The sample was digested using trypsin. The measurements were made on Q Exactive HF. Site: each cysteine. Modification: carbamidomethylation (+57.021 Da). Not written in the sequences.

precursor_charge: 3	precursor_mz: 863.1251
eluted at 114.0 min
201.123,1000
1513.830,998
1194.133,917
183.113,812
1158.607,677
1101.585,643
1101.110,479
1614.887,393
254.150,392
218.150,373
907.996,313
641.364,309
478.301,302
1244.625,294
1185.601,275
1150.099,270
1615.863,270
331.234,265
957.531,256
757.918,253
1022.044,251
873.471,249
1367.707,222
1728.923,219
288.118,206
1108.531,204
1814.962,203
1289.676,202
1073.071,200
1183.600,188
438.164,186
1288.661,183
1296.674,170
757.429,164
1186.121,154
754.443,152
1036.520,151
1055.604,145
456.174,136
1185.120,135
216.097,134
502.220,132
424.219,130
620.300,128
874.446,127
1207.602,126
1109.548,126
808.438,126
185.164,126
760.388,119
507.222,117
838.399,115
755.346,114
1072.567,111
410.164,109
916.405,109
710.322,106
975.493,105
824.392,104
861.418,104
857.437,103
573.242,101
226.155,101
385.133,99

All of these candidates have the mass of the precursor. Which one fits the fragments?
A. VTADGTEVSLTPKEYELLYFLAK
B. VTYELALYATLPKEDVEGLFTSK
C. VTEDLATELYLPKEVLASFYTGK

Result: A, VTADGTEVSLTPKEYELLYFLAK.

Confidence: confident
Marked peaks:
183.113 b2-H2O
201.123 b2
218.150 y2
226.155 int PK
254.150 b3-H2O
288.118 int TAD
331.234 y3
424.219 int LYF
478.301 y4
641.364 y5
754.443 y6
755.346 b8-H2O
757.429 y12++
760.388 int PKEYEL
857.437 prec-NH3+++
907.996 y15++
957.531 y16++
1022.044 y17++
1072.567 y18++
1073.071 y18++ 13C
1101.110 y19++
1150.099 y20-NH3++
1158.607 y20++
1185.120 y21-H2O++
1185.601 b21++
1194.133 y21++
1244.625 y22++
1288.661 y10
1513.830 y12
1614.887 y13
1814.962 y15